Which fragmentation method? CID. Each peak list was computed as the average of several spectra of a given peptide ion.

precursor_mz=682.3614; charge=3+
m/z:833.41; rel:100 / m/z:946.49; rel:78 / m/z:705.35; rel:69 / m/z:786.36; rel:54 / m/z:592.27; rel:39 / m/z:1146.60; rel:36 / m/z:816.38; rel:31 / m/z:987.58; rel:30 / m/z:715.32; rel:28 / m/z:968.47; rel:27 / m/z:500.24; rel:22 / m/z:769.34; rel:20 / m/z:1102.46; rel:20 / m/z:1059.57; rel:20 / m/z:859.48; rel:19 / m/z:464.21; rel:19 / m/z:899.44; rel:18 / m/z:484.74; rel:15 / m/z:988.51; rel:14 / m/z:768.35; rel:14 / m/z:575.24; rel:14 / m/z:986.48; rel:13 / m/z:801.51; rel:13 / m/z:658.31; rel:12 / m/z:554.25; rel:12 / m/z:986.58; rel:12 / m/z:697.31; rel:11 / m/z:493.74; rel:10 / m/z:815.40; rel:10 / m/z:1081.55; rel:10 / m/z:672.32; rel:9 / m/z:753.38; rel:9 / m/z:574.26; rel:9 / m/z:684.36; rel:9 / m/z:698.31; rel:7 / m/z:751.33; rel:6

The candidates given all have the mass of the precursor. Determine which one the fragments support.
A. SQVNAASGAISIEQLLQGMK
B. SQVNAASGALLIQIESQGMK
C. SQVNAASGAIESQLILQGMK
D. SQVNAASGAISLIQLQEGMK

Which one? D, SQVNAASGAISLIQLQEGMK. b and y ions matched: 9 for A, 6 for B, 6 for C and 13 for D.

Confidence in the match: firm
Annotated peaks:
833.41,y7
946.49,y8
705.35,y6
786.36,b9
592.27,y5
1146.60,y10
816.38,y7-NH3
715.32,b8
968.47,b11-H2O
500.24,b5
769.34,b9-NH3
1059.57,y9
464.21,y4
899.44,b10
768.35,b9-H2O
575.24,y5-NH3
986.48,b11
658.31,b7
554.25,b6-NH3
697.31,b8-H2O
815.40,y7-H2O
1081.55,b12-H2O
574.26,y5-H2O
698.31,b8-H2O+i